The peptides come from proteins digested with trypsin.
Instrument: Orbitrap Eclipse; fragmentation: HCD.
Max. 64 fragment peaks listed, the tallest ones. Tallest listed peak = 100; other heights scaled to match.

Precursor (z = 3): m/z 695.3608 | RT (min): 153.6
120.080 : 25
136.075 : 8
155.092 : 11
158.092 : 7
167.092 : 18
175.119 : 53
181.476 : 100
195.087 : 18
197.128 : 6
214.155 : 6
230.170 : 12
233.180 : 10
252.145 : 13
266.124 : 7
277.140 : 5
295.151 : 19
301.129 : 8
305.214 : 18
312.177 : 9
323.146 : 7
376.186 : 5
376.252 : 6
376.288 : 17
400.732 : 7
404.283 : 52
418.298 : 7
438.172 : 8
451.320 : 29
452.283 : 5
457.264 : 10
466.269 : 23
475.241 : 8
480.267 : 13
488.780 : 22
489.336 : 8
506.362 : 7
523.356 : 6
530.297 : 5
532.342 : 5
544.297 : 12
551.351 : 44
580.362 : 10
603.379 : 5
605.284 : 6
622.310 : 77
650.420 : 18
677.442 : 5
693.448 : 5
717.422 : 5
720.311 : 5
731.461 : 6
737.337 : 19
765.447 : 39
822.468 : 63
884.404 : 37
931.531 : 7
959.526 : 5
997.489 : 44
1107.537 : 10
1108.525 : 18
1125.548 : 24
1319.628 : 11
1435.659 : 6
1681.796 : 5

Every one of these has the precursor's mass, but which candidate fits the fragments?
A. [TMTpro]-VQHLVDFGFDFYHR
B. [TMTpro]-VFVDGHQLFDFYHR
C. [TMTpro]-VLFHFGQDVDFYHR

B: [TMTpro]-VFVDGHQLFDFYHR. Matched b and y ion counts: 8 for A, 17 for B and 6 for C.

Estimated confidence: confident, 99%
Ion assignments: 120.080 is imm. F | 136.075 is imm. Y | 158.092 is y_1-NH3 | 167.092 is GH-CO internal | 175.119 is y_1 | 195.087 is GH internal | 266.124 is HQ internal | 295.151 is y_2-NH3 | 301.129 is YH internal | 305.214 is whole tag | 312.177 is y_2 | 323.146 is GHQ internal | 376.186 is LFD internal | 376.288 is a_1 | 404.283 is b_1 | 438.172 is DGHQ internal | 475.241 is y_3 | 480.267 is b_6(2+) | 523.356 is a_2 | 544.297 is b_7(2+) | 551.351 is b_2 | 605.284 is y_4-NH3 | 622.310 is y_4 | 650.420 is b_3 | 720.311 is y_5-NH3 | 737.337 is y_5 | 765.447 is b_4 | 822.468 is b_5 | 884.404 is y_6 | 931.531 is a_6 | 959.526 is b_6 | 997.489 is y_7 | 1107.537 is y_8-H2O | 1108.525 is y_8-NH3 | 1125.548 is y_8 | 1319.628 is y_10